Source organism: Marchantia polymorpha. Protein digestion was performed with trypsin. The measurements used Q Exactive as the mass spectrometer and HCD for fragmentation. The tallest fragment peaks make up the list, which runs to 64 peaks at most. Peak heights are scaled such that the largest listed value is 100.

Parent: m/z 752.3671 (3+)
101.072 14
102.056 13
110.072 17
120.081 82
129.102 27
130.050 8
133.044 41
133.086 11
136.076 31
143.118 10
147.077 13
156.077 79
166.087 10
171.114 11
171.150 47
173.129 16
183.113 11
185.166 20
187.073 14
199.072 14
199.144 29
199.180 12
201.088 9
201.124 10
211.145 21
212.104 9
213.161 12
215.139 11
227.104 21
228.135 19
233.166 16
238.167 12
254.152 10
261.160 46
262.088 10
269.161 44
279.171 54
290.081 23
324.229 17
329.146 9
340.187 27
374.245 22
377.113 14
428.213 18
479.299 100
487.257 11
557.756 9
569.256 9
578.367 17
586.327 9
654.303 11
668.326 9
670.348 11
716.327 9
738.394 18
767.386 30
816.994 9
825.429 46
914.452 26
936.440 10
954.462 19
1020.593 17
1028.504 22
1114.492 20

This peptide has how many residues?
Number of residues: 20.

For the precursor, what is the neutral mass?
Neutral mass: 2254.079 Da; formula: (m/z − 1.00728) × 3.

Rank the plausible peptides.
VVNDPELFGGLC[+57.0215]ESC[+57.0215]VPILH - high

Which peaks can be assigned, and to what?
- y1, 156.077
- y2, 269.161
- y4, 479.299
- y5, 578.367
- y6, 738.394
- y7, 825.429
- y8, 954.462
- y9, 1114.492
- y9++, 557.756
- b2, 199.144
- b4, 428.213
- b6, 654.303
- b7, 767.386
- b8, 914.452
- b10, 1028.504
- a2, 171.150
- internal GL-CO, 143.118
- internal GL, 171.114
- internal PI, 211.145
- internal PE, 227.104
- internal GGL, 228.135
- internal LF-CO, 233.166
- internal LF, 261.160
- internal C[+57.0215]E, 290.081
- internal PIL, 324.229
- internal VND, 329.146
- internal PEL, 340.187
- internal C[+57.0215]ES, 377.113
- internal PELF, 487.257
- imm(E), 102.056
- imm(H), 110.072
- imm(F), 120.081
- imm(C(cam)), 133.044

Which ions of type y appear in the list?
y1, y2, y4, y5, y6, y7, y8 and y9.